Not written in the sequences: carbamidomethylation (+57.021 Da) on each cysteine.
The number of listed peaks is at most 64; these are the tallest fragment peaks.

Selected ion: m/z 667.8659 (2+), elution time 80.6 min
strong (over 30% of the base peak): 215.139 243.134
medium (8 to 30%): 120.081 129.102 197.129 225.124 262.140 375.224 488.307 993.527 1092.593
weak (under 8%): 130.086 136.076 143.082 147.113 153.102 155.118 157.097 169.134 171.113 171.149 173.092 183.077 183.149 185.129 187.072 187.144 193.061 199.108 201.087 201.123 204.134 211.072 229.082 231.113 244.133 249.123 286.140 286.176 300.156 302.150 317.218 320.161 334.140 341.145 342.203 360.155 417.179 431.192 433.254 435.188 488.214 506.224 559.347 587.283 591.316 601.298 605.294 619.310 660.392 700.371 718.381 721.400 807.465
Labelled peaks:
  147.113 y1 +K
  262.140 y2 +D
  375.224 y3 +L
  488.307 y4 +L
  559.347 y5 +A
  660.392 y6 +T
  807.465 y7 +F
  993.527 y9 +GE
  1092.593 y10 +V
  243.134 b2 +(+42.01)-TV
  342.203 b3 +V
  129.102 y1-H2O
  130.086 y1-NH3
  225.124 b2-H2O
  215.139 a2
  157.097 int(VG)
  173.092 int(TA)
  185.129 int(AL)
  187.072 int(GE)
  231.113 int(FT-H2O)
  249.123 int(FT)
  286.140 int(VGE)
  286.176 int(TAL)
  302.150 int(FTA-H2O)
  320.161 int(FTA)
  334.140 int(GEF)
  435.188 int(GEFT)
  120.081 imm. F
Rank 1: (+42.01)-TVVGEFTALLDK
Probability correct: 85%
PTMs: acetylation on the N-terminus
Calculated mass: 1333.7129 Da
Error: +3.2 ppm
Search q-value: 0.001
Measured neutral mass: 1333.717 Da
Residues whose order the peaks leave open: T1-V2, G4-E5

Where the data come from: Proteolysis: trypsin. The instrument was Q Exactive, and the fragmentation method was HCD.